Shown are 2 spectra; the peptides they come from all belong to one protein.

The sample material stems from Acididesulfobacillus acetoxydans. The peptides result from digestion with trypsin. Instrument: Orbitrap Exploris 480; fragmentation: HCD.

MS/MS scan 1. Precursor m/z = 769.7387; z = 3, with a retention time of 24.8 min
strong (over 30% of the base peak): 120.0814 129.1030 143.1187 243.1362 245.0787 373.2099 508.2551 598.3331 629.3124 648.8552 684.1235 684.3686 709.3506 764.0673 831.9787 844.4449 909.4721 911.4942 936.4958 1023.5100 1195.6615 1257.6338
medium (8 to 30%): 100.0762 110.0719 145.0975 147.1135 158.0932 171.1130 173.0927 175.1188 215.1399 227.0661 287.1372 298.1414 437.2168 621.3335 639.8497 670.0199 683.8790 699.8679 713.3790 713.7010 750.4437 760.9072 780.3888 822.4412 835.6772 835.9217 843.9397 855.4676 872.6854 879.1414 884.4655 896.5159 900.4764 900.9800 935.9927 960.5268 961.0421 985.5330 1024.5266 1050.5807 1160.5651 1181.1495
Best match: AVEHAIKGMLPHNSLGAQMFR
How sure: confident, 99%
Close rivals: none found
Assigned peaks: 1023.5100 [y(9)] | 709.3506 [y(6)] | 909.4721 [y(8)] | 508.2551 [b(5)] | 629.3124 [y(11)^2] | 120.0814 [imm F] | 936.4958 [y(17)^2 iso1] | 764.0673 [precursor-17^3] | 1257.6338 [y(11)] | 143.1187 [a(2)] | 844.4449 [y(15)^2 iso1] | 110.0719 [imm H] | 1050.5807 [b(10)] | 621.3335 [b(6)] | 670.0199 [y(18)^3] | 935.9927 [y(17)^2] | 900.9800 [y(16)^2 iso1] | 843.9397 [y(15)^2] | 437.2168 [b(4)] | 175.1188 [y(1)] | 822.4412 [y(7)] | 1160.5651 [y(10)] | 158.0932 [y(1)-17] | 699.8679 [b(13)^2] | 900.4764 [y(16)^2] | 171.1130 [b(2)]

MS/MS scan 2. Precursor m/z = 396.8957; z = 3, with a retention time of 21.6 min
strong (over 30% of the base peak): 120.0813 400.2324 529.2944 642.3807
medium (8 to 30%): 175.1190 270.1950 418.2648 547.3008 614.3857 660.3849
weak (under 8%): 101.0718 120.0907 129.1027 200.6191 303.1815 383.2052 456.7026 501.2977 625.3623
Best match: RLMQIFPQR
How sure: confident, 99%
Close rivals: none found
Assigned peaks: 400.2324 [y(3)] | 120.0813 [imm F] | 529.2944 [b(4)] | 642.3807 [b(5)] | 547.3008 [y(4)] | 614.3857 [a(5)] | 175.1190 [y(1)] | 660.3849 [y(5)] | 270.1950 [b(2)] | 501.2977 [a(4)] | 383.2052 [y(3)-17] | 200.6191 [y(3)^2] | 101.0718 [imm Q] | 303.1815 [y(2)] | 625.3623 [b(5)-17]

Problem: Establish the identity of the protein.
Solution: Large ribosomal subunit protein uL13 (rplM, A0A8S0XVB5).

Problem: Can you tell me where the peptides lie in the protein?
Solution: RLMQIFPQR (91-99), AVEHAIKGMLPHNSLGAQMFR (100-120).

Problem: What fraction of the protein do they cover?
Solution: They account for 30 of the protein's 150 residues (20%).